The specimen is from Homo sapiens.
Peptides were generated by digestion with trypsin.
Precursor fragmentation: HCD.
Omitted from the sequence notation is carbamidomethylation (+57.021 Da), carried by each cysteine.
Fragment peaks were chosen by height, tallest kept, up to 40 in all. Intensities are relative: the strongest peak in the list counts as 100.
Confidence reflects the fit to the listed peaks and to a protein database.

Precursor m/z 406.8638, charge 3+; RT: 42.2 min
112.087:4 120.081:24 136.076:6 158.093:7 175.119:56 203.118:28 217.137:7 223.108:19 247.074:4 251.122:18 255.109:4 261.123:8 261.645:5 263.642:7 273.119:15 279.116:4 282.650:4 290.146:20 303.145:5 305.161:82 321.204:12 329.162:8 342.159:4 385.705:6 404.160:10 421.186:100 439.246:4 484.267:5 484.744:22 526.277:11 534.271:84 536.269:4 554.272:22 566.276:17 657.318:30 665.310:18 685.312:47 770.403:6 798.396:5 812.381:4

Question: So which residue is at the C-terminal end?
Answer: Residue: arginine (R).

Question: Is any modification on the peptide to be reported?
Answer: No.

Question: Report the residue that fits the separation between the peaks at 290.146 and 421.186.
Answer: The interval measures 131.040 and matches methionine (M), residue mass 131.040.

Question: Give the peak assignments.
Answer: immonium R-17 112.087; immonium F 120.081; immonium Y 136.076; y1-17 158.093; y1 175.119; a2 223.108; int MD 247.074; int FM-28 251.122; y2-17 273.119; int FM 279.116; y2 290.146; y3-17 404.160; y3 421.186; y7(2+) 484.744; a4 526.277; y4 534.271; b4 554.272; y8(2+) 566.276; a5 657.318; y5 665.310; b5 685.312; a6 770.403; b6 798.396; y6 812.381

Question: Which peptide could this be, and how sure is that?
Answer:
* SYRFMIMDR [99%]

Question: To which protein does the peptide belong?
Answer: Serine/threonine-protein kinase VRK1 (VRK1, Q99986), residues 125 to 133.